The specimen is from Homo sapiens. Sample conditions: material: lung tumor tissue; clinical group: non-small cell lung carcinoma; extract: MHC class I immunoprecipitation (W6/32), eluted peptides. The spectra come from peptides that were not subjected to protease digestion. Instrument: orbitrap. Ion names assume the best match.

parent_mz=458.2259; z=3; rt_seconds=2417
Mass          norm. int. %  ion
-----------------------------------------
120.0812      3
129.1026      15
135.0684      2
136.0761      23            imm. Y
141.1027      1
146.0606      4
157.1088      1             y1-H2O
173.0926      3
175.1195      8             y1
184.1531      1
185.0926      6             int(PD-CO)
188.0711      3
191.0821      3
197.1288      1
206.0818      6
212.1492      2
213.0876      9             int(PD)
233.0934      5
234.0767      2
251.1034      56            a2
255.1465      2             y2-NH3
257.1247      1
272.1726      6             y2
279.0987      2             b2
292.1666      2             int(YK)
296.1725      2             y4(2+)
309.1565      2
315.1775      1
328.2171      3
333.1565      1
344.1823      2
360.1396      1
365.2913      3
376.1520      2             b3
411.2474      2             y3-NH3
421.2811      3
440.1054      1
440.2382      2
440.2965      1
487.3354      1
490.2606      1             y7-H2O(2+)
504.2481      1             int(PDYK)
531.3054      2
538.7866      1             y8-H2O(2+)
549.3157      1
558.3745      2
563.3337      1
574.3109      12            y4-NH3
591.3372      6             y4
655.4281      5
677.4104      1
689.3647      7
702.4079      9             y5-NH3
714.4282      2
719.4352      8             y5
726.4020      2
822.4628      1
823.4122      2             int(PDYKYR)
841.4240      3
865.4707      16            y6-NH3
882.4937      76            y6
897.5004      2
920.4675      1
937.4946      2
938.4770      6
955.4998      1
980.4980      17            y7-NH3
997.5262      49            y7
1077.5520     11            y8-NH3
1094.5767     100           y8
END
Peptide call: DYPDYKYRPR
ID confidence: 0.99
Chemical formula: C63H89N17O18
Precursor mass error: -0.9 ppm
Share of listed intensity explained: 79%
Backbone bonds with an ion: 7 of 9
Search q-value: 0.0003
Precursor neutral mass: 1371.656 Da